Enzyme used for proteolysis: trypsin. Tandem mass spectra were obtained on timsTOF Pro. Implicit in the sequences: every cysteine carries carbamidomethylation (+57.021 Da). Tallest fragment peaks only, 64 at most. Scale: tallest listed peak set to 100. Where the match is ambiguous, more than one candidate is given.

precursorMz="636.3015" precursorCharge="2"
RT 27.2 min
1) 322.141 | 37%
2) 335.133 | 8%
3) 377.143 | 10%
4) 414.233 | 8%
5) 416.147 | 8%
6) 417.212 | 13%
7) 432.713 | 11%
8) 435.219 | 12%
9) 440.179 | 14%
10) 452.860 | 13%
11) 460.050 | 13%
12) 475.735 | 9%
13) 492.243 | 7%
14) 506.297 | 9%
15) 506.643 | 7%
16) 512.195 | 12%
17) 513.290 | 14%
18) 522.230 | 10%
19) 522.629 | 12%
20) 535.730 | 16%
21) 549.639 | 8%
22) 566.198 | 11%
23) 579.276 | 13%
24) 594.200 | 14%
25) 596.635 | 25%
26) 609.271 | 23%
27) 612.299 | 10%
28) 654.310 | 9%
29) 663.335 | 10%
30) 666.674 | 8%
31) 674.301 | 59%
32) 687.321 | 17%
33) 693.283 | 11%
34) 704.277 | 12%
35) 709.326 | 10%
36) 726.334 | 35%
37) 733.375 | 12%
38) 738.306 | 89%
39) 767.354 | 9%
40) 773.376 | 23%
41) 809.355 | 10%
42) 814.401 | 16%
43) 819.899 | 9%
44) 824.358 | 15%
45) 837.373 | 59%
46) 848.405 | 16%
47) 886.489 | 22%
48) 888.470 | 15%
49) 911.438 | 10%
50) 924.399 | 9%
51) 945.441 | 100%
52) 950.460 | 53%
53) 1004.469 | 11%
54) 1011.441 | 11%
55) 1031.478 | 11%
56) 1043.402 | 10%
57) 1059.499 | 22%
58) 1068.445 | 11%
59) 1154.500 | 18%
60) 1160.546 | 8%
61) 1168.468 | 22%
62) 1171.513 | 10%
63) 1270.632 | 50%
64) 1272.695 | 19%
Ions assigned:
* 609.271 = y5
* 738.306 = y6
* 837.373 = y7
* 950.460 = y8
* 475.735 = y8^2+
* 322.141 = b3
* 435.219 = b4
* 663.335 = b6
* 773.376 = y7-CH4SO
* 417.212 = b4-H2O
Rank 1: TGYLVEM[+15.9949]GETR (very likely)
Modified residues: oxidation on M7
Calculated mass: 1270.5864 Da
Error: +1.6 ppm
Explained intensity: 28%
Measured neutral mass: 1270.588 Da
Order taken from the database: T1-Y3, M7-R11